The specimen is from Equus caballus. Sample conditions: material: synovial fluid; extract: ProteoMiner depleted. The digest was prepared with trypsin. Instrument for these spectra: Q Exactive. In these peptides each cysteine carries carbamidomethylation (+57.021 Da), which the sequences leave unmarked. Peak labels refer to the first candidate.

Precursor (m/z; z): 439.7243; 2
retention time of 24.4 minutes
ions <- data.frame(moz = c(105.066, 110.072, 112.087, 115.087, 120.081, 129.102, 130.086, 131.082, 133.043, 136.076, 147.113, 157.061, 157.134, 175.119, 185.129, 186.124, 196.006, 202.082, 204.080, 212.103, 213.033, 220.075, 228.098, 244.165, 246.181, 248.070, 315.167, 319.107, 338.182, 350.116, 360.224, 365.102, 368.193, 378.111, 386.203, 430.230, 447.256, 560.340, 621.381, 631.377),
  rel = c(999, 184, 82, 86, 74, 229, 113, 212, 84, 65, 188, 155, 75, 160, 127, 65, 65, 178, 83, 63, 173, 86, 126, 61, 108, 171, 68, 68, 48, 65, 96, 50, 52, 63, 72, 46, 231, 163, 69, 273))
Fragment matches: y1 at 147.113; y2 at 246.181; y3 at 360.224; y4 at 447.256; y5 at 560.340; y6 at 631.377; b2 at 248.070; b3 at 319.107; y1-H2O at 129.102; y1-NH3 at 130.086; y4-NH3 at 430.230; a2 at 220.075; int LSN at 315.167; int ALSN at 386.203; immonium C(cam) at 133.043
Proposed peptides:
* SCALSNVK (confidence 99%)
Molecular formula: C35H63N11O13S
Error: +1.5 ppm
Matched intensity: 37%
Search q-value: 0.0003
From protein: 10-formyltetrahydrofolate dehydrogenase (ALDH1L1, H9H007)
Protein's organism: Equus caballus